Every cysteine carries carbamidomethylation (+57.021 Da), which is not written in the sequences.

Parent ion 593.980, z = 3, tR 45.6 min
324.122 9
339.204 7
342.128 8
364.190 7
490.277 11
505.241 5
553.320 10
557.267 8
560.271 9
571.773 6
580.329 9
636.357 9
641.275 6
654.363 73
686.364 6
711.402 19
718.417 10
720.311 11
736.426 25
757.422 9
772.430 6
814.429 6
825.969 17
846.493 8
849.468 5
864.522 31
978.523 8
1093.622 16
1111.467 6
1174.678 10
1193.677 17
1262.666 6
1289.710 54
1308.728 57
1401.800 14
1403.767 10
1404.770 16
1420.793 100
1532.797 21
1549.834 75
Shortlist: {"ETELNTLDKLEAYIK": "confident, 99%"}
Chemical formula: C79H130N18O28
Calculated mass: 1778.9302 Da
Share of listed intensity explained: 62%
Bond coverage: 7 of 14
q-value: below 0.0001
Protein match: DUF4861 domain-containing protein (Fjoh_3122, A5FF84)
Taxon: Flavobacterium johnsoniae
Peak identities: b3-H2O = 342.128; y8^2+ = 490.277; y11^2+ = 654.363; y6-H2O = 718.417; y6 = 736.426; y7-H2O = 846.493; y7 = 864.522; y10 = 1193.677; y11-H2O = 1289.710; y12-NH3 = 1403.767; y12-NH3 iso1 = 1404.770; y12 = 1420.793; y13-NH3 = 1532.797; y13 = 1549.834

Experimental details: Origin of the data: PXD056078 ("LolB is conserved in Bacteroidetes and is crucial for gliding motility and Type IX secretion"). Organism(s): Flavobacterium johnsoniae. Proteins were proteolysed with trypsin. Tandem mass spectra were obtained on timsTOF Pro.